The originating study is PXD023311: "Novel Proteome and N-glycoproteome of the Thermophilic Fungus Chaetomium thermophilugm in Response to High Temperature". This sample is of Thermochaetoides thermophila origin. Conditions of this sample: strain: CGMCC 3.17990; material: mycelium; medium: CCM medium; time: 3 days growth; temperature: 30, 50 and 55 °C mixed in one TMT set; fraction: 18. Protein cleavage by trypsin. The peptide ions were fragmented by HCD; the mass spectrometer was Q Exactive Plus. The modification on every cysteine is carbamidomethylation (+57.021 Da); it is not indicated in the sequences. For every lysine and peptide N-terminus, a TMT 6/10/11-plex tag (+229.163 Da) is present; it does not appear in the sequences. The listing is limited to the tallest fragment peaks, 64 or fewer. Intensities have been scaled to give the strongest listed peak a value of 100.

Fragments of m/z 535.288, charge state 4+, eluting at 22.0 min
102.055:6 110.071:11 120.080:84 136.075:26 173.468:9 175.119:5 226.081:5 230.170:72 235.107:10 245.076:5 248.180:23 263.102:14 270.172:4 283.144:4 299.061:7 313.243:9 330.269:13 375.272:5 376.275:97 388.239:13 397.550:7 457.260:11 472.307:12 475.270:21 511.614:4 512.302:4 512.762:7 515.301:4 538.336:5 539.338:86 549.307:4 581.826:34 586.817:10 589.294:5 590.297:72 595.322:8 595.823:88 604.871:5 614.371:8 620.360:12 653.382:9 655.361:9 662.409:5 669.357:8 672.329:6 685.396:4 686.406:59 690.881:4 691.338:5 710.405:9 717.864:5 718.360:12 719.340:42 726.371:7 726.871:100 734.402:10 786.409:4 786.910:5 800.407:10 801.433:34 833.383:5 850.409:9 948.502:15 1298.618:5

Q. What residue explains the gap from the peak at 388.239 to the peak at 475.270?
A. The observed gap, 87.031, agrees with the residue mass of serine (S), 87.032.

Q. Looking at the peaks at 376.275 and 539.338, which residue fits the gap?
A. The interval measures 163.063 and matches tyrosine (Y), residue mass 163.063.

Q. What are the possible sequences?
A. GTSDENKFDFYK
Certainty: very high, 99%

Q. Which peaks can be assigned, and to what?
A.
376.275 → y1
539.338 → y2
270.172 → y2^2
686.406 → y3
801.433 → y4
948.502 → y5
653.382 → y6^2
710.405 → y7^2
388.239 → b2
475.270 → b3
590.297 → b4
719.340 → b5
833.383 → b6
595.823 → b7^2
669.357 → b8^2
726.871 → b9^2
800.407 → b10^2
457.260 → b3-H2O
586.817 → b7-H2O^2
717.864 → b9-H2O^2
718.360 → b9-NH3^2
235.107 → int FD-CO
245.076 → int DE
263.102 → int FD
472.307 → int NK
620.360 → int KFD
734.402 → int NKFD
102.055 → imm(E)
120.080 → imm(F)
136.075 → imm(Y)
230.170 → whole tag